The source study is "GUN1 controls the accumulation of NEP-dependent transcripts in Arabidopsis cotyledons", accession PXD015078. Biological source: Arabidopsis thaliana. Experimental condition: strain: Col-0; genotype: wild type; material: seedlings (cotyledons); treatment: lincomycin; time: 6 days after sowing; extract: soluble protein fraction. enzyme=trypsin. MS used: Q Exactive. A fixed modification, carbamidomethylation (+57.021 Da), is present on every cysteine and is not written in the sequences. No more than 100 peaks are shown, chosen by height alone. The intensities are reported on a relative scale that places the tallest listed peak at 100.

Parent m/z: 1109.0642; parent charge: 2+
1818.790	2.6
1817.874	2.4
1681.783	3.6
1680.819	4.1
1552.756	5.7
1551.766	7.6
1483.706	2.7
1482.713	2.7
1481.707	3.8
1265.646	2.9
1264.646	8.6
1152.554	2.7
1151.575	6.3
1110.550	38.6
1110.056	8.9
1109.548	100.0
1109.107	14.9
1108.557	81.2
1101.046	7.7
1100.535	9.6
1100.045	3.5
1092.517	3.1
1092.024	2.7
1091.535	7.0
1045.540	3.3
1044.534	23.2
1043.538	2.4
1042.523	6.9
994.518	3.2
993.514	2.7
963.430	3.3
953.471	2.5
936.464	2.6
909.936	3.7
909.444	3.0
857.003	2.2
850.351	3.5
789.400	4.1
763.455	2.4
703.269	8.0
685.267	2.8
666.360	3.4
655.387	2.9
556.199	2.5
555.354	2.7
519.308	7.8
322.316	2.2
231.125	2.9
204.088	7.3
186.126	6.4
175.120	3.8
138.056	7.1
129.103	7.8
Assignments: {"1100.535": "p-NH3(2+)", "1264.646": "y11", "519.308": "b5-H2O", "1101.046": "p-NH3(2+)+i", "1551.766": "y14", "1151.575": "y10", "1552.756": "y14+i", "1680.819": "y15", "789.400": "y7", "175.120": "y1", "1100.045": "p-H2O(2+)", "666.360": "b6", "909.444": "y16(2+)", "1265.646": "y11+i", "936.464": "y8", "953.471": "b9", "1817.874": "y16"}
Call: LTGKHETADINTFSWGVANR
Match confidence: 90%
Modified residues: none | Chemical formula: C97H149N29O31 | Share of listed intensity explained: 18% | Bonds covered: 8 of 19 | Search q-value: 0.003 | Taxon: Arabidopsis thaliana | Order not fixed by the main ion series: L1-K4, T7-D9, N11-T12, S14-N19